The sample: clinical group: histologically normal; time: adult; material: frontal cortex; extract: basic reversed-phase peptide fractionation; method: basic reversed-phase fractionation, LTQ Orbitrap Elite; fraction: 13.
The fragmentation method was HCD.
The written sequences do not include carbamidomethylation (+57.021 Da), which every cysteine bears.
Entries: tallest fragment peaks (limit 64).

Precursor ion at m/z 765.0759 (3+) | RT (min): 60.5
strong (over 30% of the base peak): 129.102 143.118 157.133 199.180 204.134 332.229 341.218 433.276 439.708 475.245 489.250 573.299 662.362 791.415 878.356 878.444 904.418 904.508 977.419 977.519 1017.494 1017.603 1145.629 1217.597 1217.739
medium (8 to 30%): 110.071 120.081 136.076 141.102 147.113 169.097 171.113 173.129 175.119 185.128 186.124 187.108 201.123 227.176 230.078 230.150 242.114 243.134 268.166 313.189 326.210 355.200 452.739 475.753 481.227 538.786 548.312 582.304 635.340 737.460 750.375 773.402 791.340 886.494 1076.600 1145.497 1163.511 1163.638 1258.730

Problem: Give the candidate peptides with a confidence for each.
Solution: ALQQGHDQVVSLLLENDTKGK (prob. 0.99)

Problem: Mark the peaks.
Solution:
147.113	y1
204.134	y2
332.229	y3
433.276	y4
548.312	y5
452.739	y8(2+)
185.128	b2
313.189	b3
439.708	b8(2+)
489.250	b9(2+)
538.786	b10(2+)
129.102	y1-H2O
186.124	y2-H2O
187.108	y2-NH3
157.133	a2
110.071	imm(H)

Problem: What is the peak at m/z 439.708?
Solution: The ion b8(2+) gives the peak at m/z 439.708; it corresponds to the first 8 residues (ALQQGHDQ), charge 2+.

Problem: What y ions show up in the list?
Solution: y1, y2, y3, y4, y5 and y8.

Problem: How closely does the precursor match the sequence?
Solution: Theoretical m/z 765.0764; mass error -0.7 ppm.